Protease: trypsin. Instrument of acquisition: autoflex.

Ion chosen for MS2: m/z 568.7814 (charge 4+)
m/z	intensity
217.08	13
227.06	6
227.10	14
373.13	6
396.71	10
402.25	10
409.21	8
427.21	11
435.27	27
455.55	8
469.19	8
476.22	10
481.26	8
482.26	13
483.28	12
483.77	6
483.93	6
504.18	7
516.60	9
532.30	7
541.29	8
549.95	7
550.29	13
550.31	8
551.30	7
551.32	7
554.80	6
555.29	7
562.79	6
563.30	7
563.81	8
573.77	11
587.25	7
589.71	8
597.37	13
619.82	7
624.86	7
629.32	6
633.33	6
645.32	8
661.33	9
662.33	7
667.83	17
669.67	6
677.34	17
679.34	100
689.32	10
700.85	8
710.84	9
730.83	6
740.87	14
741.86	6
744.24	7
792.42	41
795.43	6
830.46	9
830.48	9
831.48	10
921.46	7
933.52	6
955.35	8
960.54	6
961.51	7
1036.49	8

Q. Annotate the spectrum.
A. {"int PE": 227.10, "int QDE": 373.13, "y6++": 396.71, "y3": 435.27, "b8++": 481.26, "b4": 483.28, "y4-H2O": 532.30, "y4": 550.29, "b9++": 554.80, "b9++ isotope": 555.29, "y9-H2O++": 573.77, "y5-H2O": 661.33, "b16+++": 662.33, "b11-NH3++": 667.83, "y5": 679.34, "b12++": 740.87, "y6": 792.42, "b7": 830.48, "y7": 921.46, "a8": 933.52, "b8": 961.51, "y8": 1036.49}

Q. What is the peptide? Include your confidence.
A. KKPEISFMFQDEIEDFLR 99%

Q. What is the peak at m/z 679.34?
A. At m/z 679.34: y5, corresponding to the last 5 residues (EDFLR), charge 1+.

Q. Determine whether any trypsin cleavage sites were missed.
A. 1, located after K1.

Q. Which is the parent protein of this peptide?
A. E3 UFM1-protein ligase 1 (UFL1, O94874), residues 470 to 487.

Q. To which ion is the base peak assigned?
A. Ion y5 is the peak at m/z 679.34: the last 5 residues (EDFLR), charge 1+.